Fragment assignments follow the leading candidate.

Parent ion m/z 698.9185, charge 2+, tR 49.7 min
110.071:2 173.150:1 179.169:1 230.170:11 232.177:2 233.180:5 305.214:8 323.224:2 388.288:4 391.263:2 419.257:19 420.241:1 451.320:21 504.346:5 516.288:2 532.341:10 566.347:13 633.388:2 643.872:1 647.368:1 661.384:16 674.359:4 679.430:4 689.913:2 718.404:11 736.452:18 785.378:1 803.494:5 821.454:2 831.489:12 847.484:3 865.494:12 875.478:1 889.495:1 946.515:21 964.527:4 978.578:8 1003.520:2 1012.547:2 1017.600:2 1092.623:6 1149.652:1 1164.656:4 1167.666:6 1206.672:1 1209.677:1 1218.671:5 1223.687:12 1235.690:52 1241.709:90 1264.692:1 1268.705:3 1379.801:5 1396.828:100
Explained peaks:
y1	451.320
y2	566.347
y3	679.430
y4	736.452
y5	865.494
y6	978.578
b1	419.257
b2	532.341
b3	661.384
b4	718.404
b5	831.489
b6	946.515
y5-H2O	847.484
a1	391.263
a2	504.346
a3	633.388
a5	803.494
precursor-H2O 2+	689.913
precursor	1396.828
intact tag	305.214
Likeliest peptide: [TMTpro]-NIEGIDK[TMTpro] (99%)
PTMs: a TMTpro tag on the N-terminus and a TMTpro tag on K7; Cleavages seen: 6 of 6; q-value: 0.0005

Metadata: The specimen is from Rattus norvegicus. Sample conditions: material: hippocampus; time: young adult (8 weeks old at start); tmt mix: ethanol gavage and water gavage rats; fraction: 23. Protein digestion was performed with trypsin. The spectra were recorded on Q Exactive HF.